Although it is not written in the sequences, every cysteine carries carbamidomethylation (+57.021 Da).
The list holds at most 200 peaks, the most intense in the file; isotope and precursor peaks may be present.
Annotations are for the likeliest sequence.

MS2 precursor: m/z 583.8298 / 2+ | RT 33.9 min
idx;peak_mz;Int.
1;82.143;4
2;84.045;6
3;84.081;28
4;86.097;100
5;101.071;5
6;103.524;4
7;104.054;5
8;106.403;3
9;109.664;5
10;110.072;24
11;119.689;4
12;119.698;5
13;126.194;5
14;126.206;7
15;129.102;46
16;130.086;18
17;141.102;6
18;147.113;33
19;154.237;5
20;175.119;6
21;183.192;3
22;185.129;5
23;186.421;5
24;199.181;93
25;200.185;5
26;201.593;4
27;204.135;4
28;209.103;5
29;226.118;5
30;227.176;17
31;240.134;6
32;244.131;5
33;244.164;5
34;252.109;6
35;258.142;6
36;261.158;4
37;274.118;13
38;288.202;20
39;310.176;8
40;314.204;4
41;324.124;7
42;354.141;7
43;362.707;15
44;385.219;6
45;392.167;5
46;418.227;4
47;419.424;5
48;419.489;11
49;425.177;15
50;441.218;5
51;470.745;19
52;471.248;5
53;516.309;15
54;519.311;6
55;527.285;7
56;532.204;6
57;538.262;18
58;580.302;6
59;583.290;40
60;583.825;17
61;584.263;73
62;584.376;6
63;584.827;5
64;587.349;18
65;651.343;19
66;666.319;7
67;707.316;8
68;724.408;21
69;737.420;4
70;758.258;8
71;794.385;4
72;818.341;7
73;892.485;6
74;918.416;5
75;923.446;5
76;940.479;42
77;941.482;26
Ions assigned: 147.113 = y1, 516.309 = y4, 587.349 = y5, 724.408 = y6, 362.707 = y6²⁺, 940.479 = y8, 470.745 = y8²⁺, 527.285 = y9²⁺, 227.176 = b2, 314.204 = b3, 580.302 = b5, 651.343 = b6, 892.485 = b8, 129.102 = y1-H2O, 130.086 = y1-NH3, 258.142 = y2-NH3, 385.219 = y3-H2O, 418.227 = y7-H2O²⁺, 923.446 = y8-NH3, 199.181 = a2, 583.825 = prec²⁺, 185.129 = int AI, 209.103 = int HA, 354.141 = int SEH, 425.177 = int SEHA, 84.045 = Imm-E-H2O, 84.081 = Imm-K-NH3, 86.097 = Imm-L/I, 101.071 = Imm-Q, 110.072 = Imm-H, 200.185 = a2+i, 471.248 = y8²⁺+i, 941.482 = y8+i
Leading candidate: LISEHAIQQK
Assignment confidence: confident
Runners-up: none close
PTMs: none | Elemental formula: C51H87N15O16 | Calculated mass: 1165.6455 Da | Matched intensity: 63% | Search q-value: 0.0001

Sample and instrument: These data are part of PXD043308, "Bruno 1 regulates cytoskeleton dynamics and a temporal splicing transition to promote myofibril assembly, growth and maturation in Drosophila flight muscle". Sample species: Drosophila melanogaster. Recorded for this sample: material: flight muscle. Protein digestion was performed with trypsin. Instrument and fragmentation method: Q Exactive HF, HCD.